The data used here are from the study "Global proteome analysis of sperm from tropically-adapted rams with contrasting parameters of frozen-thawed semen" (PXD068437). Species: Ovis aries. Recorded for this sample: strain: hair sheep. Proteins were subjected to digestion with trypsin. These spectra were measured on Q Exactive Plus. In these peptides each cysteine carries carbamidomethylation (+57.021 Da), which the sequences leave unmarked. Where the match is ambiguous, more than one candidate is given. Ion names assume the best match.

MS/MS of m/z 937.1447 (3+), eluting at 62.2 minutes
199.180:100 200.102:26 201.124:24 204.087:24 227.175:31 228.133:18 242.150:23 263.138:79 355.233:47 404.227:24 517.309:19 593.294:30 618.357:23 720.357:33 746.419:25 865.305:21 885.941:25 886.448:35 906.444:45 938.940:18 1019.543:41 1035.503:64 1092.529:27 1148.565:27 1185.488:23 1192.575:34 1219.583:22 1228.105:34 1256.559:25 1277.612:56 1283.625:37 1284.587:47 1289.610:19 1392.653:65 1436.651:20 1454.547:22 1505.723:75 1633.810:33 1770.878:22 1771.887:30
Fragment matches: 199.180: a2, 200.102: internal QA, 201.124: internal SL, 227.175: b2, 228.133: internal LN, 242.150: internal IQ, 355.233: b3, 404.227: y3, 517.309: y4, 618.357: y5, 746.419: y6, 885.941: y14^2+, 886.448: y14^2+ isotope, 906.444: y7, 1019.543: y8, 1035.503: y17^2+, 1092.529: y18^2+, 1148.565: y9, 1192.575: y20^2+, 1219.583: y21-NH3^2+, 1228.105: y21^2+, 1277.612: y10, 1283.625: y22-NH3^2+, 1392.653: y11, 1505.723: y12, 1633.810: y13, 1770.878: y14, 1771.887: y14 isotope
Peptide matches:
1) IIQASLNPSDHKLDEELCQTLTQR (confidence 99%)
Elemental formula: C118H197N35O42S
Calculated monoisotopic mass: 2808.4076 Da
Precursor mass error: +1.7 ppm
Bonds covered: 17 of 23
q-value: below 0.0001
Measured neutral mass: 2808.412 Da
Order not shown by the fragments: S5-L6, P8-D10, T22-R24